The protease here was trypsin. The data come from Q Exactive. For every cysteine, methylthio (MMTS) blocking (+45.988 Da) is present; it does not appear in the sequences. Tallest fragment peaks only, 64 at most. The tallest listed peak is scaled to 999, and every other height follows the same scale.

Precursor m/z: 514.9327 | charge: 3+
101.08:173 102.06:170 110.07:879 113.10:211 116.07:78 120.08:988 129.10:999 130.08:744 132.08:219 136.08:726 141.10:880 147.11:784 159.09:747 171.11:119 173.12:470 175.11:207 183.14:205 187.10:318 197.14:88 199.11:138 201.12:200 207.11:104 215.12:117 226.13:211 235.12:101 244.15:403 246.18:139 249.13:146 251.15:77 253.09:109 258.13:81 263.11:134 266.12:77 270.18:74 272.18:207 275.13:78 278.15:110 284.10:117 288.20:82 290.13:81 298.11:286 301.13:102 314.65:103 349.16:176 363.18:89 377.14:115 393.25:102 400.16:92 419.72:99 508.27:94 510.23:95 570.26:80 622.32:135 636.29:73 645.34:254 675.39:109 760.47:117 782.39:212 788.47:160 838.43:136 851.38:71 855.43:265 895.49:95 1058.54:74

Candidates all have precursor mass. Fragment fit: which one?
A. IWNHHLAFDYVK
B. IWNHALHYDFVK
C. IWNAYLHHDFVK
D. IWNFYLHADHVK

C

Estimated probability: 99%
Identified fragments:
y1 147.11
y2 246.18
y3 393.25
y4 508.27
y5 645.34
y6 782.39
y7 895.49
y8 1058.54
y10++ 622.32
a2 272.18
int(HDF) 400.16
immonium H 110.07
immonium F 120.08
immonium Y 136.08
immonium W 159.09